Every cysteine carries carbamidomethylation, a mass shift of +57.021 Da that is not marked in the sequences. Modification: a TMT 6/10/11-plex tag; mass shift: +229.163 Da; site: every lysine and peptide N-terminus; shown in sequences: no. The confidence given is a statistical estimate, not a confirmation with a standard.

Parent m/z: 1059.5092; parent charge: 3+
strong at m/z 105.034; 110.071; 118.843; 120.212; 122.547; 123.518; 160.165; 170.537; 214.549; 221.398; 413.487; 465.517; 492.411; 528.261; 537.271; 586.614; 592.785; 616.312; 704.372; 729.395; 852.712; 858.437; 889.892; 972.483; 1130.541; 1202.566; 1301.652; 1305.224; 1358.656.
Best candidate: QEELENTEVGVQGGAFEGTHMGPFVER, probability 0.90
Calculated mass: 3175.5083 Da | Precursor error: -0.8 ppm | Explained intensity: 55% | Protein: EH domain containing 2 (EHD2, A0ABI8ACV1) | Residues: 399-425 | Species: Felis catus
Fragment matches: b5 (858.437); b6 (972.483); b8 (1202.566); b4 (729.395); y9²⁺ (537.271); b9 (1301.652); y10 (1130.541); y9-H2O²⁺ (528.261); y6 (704.372); b3 (616.312); b10 (1358.656); imm(H) (110.071)

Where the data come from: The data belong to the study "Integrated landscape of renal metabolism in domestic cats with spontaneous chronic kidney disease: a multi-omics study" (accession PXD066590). Species: Felis catus. Sample details: material: kidney cortex. Digest: trypsin. The spectra were recorded on Orbitrap Fusion Lumos.